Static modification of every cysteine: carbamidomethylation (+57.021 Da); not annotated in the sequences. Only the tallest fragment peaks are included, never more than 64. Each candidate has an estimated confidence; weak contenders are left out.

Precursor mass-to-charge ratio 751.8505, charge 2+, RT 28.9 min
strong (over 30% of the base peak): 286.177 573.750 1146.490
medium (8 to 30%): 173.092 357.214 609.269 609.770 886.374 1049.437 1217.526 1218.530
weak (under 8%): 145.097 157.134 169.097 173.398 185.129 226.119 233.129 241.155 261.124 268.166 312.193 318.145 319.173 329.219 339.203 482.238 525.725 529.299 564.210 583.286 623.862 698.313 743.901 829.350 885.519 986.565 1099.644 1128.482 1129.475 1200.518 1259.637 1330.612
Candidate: TAIAPYGMDTYGSR
Probability correct: 99%
PTMs: none
Molecular formula: C65H99N17O22S
Calculated mass: 1501.6871 Da
Mass error: -0.5 ppm
Explained intensity: 92%
Bond coverage: 10 of 13
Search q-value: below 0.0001
Protein's organism: Ferrimicrobium acidiphilum
Observed mass: 1501.686 Da
Residues the ladder does not order: T1-A2, G12-R14
What each peak is: y10 1146.490 | y10 2+ 573.750 | b3 286.177 | y11 isotope 1218.530 | y11 1217.526 | y8 886.374 | y11 2+ isotope 609.770 | y11 2+ 609.269 | b2 173.092 | y9 1049.437 | b4 357.214 | y5 583.286 | a2 145.097 | y6 698.313 | int. PY-CO 233.129 | y12 1330.612 | int. AI 185.129 | y7 829.350 | a4 329.219 | y10-NH3 1129.475 | int. PY 261.124 | b4-H2O 339.203 | y10-H2O 1128.482 | y3 319.173 | b3-H2O 268.166 | int. PYG 318.145 | int. AP 169.097 | int. AI-CO 157.134 | y4 482.238 | int. PYGMD 564.210

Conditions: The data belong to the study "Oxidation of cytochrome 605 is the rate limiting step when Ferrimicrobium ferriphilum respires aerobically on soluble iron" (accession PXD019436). The origin of the sample is Ferrimicrobium acidiphilum DSM 19497. Sample details: run type: fraction series; strain: DSM 19497; material: cells; fraction: basic reverse phase fraction 08. Proteins were cut into peptides with trypsin. Fragment spectra were generated by HCD and measured on Orbitrap Fusion.